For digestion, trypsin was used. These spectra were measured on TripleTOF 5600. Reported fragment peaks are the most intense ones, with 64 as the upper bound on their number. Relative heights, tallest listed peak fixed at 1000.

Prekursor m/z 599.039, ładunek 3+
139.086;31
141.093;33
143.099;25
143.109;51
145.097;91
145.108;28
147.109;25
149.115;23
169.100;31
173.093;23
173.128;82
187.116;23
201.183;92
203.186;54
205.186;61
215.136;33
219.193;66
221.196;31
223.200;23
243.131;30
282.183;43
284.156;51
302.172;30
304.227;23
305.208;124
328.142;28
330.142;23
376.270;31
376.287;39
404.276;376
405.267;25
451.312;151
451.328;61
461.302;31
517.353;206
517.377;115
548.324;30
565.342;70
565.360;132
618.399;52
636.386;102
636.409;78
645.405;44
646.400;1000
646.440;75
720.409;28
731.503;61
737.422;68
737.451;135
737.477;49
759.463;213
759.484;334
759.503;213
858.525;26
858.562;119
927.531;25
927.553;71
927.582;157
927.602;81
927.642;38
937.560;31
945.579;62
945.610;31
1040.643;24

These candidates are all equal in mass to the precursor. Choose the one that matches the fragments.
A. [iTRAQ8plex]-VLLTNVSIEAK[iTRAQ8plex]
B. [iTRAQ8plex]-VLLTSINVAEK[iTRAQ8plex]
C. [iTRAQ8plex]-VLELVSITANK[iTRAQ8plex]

[iTRAQ8plex]-VLELVSITANK[iTRAQ8plex] (C). Matched b and y ions: 3 for A, 3 for B and 10 for C.

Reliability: confident
Peak labels: 646.400 is b3; 404.276 is b1; 759.484 is b4; 517.353 is b2; 927.582 is b6-18; 451.312 is y1; 737.451 is y4; 565.360 is y2; 305.208 is cleaved tag; 858.562 is b5; 636.409 is y3; 945.579 is b6; 618.399 is a3; 376.287 is a1; 215.136 is int. IT; 937.560 is y6; 302.172 is int. SIT; 243.131 is int. LE; 548.324 is y2-17; 720.409 is y4-17; 1040.643 is b7-18